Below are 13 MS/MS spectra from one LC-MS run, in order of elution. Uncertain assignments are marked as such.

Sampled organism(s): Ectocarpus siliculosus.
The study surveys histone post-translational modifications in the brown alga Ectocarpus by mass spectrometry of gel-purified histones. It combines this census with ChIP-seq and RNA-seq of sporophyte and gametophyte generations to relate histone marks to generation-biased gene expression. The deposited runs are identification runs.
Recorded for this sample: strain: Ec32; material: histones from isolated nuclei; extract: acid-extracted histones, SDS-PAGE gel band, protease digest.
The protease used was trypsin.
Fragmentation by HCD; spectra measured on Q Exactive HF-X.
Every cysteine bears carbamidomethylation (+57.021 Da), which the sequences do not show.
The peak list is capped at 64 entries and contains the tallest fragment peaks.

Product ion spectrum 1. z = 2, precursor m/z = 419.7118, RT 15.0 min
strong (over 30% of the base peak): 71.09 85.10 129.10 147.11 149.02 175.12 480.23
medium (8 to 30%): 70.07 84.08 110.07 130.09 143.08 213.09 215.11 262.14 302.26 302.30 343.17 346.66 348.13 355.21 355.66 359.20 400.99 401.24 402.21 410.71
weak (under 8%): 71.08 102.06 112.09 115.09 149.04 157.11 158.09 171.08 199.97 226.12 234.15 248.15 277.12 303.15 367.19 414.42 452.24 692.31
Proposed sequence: ARDHPDK
Assignment confidence: weak, 50%
Could also be: something unlisted - weak, 50%
Ions assigned: 70.07: imm. P; 84.08: imm. K-NH3; 110.07: imm. H; 112.09: imm. R-NH3; 129.10: y1-H2O; 130.09: y1-NH3; 147.11: y1; 262.14: y2; 343.17: b3; 346.66: b6^2; 359.20: y3; 410.71: precursor-H2O^2; 452.24: a4; 480.23: b4; 692.31: b6

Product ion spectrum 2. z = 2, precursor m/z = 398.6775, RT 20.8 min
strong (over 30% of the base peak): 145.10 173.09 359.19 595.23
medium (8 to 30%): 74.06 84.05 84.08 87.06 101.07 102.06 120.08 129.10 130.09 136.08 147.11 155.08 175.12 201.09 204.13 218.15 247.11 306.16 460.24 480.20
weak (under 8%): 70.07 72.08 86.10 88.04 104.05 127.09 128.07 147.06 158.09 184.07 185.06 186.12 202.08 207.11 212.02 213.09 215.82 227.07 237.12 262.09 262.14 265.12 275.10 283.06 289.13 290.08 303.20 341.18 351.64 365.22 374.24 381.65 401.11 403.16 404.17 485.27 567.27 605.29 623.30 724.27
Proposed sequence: NDSDFAK
Assignment confidence: weak, 60%
Could also be: something unlisted - weak, 40%
Ions assigned: 84.08: imm. K-NH3; 87.06: a1; 88.04: imm. D; 120.08: imm. F; 129.10: y1-H2O; 130.09: y1-NH3; 147.11: y1; 202.08: a2; 218.15: y2; 365.22: y3; 567.27: y5

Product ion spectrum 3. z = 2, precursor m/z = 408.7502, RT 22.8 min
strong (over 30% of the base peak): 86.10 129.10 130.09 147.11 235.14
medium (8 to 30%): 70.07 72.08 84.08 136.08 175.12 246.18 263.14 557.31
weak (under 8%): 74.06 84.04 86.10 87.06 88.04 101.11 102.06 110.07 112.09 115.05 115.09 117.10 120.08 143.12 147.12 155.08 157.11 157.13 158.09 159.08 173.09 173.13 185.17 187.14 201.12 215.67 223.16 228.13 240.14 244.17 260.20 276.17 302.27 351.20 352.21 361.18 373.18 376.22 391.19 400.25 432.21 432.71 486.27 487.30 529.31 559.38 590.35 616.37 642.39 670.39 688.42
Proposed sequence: RSELAIK
Assignment confidence: weak, 45%
Could also be: something unlisted - weak, 55%
Ions assigned: 84.04: imm. E-H2O; 84.08: imm. K-NH3; 86.10: imm. L/I; 101.11: imm. K; 102.06: imm. E; 112.09: imm. R-NH3; 129.10: y1-H2O; 130.09: y1-NH3; 147.11: y1; 260.20: y2; 373.18: b3; 486.27: b4; 529.31: a5; 557.31: b5; 642.39: a6; 670.39: b6

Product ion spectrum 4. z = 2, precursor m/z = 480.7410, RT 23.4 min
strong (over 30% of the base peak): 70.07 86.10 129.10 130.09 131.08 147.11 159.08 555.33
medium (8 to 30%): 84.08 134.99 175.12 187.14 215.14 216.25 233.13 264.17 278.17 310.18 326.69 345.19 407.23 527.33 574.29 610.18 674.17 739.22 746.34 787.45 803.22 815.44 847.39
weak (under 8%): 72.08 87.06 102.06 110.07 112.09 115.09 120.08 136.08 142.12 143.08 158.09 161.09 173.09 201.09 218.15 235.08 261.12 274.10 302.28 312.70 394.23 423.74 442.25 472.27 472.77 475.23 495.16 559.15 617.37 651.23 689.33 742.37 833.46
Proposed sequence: ITGDVNADR
Assignment confidence: strong, 95%
Mods: none; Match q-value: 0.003; Source protein: Uncharacterized protein (Esi_0159_0052, D7FLE8); Protein's organism: Ectocarpus siliculosus
Ions assigned: 72.08: imm. V; 86.10: imm. L/I; 87.06: imm. N; 112.09: imm. R-NH3; 158.09: y1-NH3; 175.12: y1; 187.14: a2; 215.14: b2; 475.23: y4; 574.29: y5; 689.33: y6; 746.34: y7; 847.39: y8
Probably mixed in: STRPLPYK/2 at m/z 481.28, with 147.11: y1; 310.18: y2; 345.19: b3; 407.23: y3; 555.33: b5; 617.37: y5; 815.44: b7

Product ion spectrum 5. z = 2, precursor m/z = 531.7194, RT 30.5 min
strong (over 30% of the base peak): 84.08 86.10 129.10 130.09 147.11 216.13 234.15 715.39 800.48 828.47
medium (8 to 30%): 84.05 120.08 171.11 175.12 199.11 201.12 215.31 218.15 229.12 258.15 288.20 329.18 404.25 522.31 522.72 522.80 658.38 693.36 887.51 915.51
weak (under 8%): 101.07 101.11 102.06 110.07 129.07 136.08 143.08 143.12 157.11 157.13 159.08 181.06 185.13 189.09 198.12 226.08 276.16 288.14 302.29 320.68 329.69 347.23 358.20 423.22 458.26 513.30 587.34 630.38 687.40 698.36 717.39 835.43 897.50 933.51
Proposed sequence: no confident match

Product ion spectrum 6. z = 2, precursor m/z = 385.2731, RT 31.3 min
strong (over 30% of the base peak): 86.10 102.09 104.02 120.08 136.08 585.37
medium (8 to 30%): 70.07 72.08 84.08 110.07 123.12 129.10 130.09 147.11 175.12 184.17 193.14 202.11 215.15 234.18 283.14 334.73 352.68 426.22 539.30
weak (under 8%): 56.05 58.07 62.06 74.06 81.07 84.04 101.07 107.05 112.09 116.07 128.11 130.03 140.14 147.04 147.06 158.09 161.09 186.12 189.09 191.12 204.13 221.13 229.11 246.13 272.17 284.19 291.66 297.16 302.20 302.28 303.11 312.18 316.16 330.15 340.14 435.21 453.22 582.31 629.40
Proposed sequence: unknown

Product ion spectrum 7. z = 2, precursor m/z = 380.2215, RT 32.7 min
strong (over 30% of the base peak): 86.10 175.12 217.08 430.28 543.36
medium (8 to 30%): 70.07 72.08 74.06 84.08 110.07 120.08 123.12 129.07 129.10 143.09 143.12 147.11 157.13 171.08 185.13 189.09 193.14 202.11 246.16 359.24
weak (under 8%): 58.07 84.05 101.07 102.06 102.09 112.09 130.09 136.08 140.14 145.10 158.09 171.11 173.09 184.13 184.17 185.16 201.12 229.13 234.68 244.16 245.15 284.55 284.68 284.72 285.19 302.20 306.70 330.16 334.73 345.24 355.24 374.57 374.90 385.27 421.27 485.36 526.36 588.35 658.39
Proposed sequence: TDIAIAR
Assignment confidence: strong, 95%
Mods: none; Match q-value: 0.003
Ions assigned: 74.06: a1; 86.10: imm. L/I; 112.09: imm. R-NH3; 157.13: int. IA-CO; 158.09: y1-NH3; 175.12: y1; 185.13: int. IA; 189.09: a2; 217.08: b2; 229.13: y2-NH3; 246.16: y2; 330.16: b3; 359.24: y3; 430.28: y4; 543.36: y5; 658.39: y6

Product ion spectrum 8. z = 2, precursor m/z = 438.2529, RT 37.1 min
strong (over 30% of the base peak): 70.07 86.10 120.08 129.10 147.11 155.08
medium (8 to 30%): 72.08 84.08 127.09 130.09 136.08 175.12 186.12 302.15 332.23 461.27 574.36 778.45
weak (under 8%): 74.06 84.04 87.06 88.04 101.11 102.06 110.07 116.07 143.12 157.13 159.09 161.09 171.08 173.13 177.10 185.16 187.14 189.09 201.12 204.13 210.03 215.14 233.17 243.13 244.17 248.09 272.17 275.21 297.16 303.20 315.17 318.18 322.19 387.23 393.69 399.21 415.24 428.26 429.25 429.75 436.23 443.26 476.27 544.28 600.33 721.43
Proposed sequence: no reliable match

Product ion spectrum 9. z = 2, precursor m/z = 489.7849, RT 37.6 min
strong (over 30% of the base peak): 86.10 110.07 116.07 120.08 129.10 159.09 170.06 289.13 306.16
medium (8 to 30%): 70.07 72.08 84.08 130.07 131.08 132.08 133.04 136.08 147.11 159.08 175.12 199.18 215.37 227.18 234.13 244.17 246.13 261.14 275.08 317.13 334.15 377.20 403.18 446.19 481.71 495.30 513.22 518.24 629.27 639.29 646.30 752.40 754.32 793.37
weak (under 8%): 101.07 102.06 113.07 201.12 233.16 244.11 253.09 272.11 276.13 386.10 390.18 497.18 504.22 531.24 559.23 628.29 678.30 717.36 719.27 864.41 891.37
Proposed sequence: LLAADPGPPK
Assignment confidence: weak, 45%
Could also be: something unlisted - weak, 55%
Ions assigned: 70.07: imm. P; 84.08: imm. K-NH3; 86.10: imm. L/I; 129.10: y1-H2O; 147.11: y1; 199.18: a2; 227.18: b2; 244.17: y2; 495.30: y5; 752.40: y8

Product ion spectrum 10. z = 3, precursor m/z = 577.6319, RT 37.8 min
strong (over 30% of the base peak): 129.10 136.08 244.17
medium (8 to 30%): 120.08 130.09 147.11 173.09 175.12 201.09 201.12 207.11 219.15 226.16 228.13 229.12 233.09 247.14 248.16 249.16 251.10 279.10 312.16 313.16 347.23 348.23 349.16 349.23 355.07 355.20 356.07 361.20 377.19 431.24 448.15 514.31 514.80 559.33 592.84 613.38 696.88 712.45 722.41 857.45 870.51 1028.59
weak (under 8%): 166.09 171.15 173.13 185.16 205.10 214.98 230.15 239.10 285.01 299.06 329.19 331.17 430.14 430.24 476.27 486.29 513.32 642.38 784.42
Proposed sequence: no reliable match

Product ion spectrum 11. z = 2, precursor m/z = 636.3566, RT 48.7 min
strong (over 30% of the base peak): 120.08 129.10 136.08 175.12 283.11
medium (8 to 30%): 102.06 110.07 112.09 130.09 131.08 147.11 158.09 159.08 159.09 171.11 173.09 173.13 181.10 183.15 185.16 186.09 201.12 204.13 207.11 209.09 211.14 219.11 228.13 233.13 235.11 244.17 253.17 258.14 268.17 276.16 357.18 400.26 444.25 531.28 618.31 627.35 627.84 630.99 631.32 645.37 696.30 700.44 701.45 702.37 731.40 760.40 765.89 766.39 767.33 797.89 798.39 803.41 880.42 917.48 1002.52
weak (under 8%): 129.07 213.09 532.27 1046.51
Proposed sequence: LRLEDAINATR
Assignment confidence: moderate, 75%
Could also be: something unlisted - very weak, 25%
Ions assigned: 102.06: imm. E; 112.09: imm. R-NH3; 158.09: y1-NH3; 175.12: y1; 253.17: b2-NH3; 627.35: b5; 645.37: y6; 760.40: y7; 1002.52: y9
Probably mixed in: INEWISSPEAK/2 at m/z 637.32, with 147.11: y1; 228.13: b2; 357.18: b3; 444.25: y4; 531.28: y5; 618.31: y6; 731.40: y7; 917.48: y8; 1046.51: y9

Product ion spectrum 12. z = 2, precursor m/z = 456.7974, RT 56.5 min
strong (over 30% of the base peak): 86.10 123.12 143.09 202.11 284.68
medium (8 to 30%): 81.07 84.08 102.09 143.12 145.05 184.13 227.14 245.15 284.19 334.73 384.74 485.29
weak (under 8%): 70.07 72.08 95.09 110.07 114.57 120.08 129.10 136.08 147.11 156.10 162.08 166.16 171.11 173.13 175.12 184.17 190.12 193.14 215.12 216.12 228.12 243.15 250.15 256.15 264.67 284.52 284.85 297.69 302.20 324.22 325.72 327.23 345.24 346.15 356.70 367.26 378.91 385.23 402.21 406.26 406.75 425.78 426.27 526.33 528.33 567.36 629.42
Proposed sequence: unassigned

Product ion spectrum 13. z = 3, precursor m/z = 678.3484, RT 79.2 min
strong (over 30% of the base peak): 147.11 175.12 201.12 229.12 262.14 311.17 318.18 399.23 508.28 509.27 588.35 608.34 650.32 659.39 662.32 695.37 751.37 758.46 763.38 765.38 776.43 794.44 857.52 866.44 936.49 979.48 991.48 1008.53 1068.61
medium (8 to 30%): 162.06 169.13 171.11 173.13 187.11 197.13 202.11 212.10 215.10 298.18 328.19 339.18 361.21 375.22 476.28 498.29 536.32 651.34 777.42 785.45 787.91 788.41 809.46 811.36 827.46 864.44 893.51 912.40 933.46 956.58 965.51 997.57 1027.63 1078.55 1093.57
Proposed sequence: unassigned